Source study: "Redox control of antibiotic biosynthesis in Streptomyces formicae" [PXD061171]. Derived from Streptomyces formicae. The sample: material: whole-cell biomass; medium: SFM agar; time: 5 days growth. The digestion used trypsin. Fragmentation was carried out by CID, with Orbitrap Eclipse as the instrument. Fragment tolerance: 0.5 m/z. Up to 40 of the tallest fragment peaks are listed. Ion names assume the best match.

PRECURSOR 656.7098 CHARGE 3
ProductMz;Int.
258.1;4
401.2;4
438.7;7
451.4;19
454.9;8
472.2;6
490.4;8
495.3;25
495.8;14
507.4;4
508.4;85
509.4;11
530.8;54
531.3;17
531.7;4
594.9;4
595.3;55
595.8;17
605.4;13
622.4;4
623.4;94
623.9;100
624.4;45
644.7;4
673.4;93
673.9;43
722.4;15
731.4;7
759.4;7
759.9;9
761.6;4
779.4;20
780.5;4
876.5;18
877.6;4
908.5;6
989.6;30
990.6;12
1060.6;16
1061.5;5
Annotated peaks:
451.4 → y1
508.4 → y2
623.4 → y3
722.4 → y4
779.4 → y5
908.5 → y6
454.9 → y6++
876.5 → b5
438.7 → b5++
989.6 → b6
495.3 → b6++
1060.6 → b7
530.8 → b7++
595.3 → b8++
623.9 → b9++
673.4 → b10++
731.4 → b11++
759.9 → b12++
605.4 → y3-H2O
509.4 → y2 M+1
780.5 → y5 M+1
877.6 → b5 M+1
990.6 → b6 M+1
1061.5 → b7 M+1
Match: (+304.21)-TIDELLAEGVDGK(+304.21), 0.99
Mods: a TMTpro tag on the N-terminus and a TMTpro tag on K13
Calculated mass: 1967.1072 Da
Mass error: +0.2 ppm
Share of listed intensity explained: 79%
Cleavages seen: 8 of 12
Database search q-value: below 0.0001
Source protein: Phosphoglycerate kinase (pgk, A0A291Q5S5)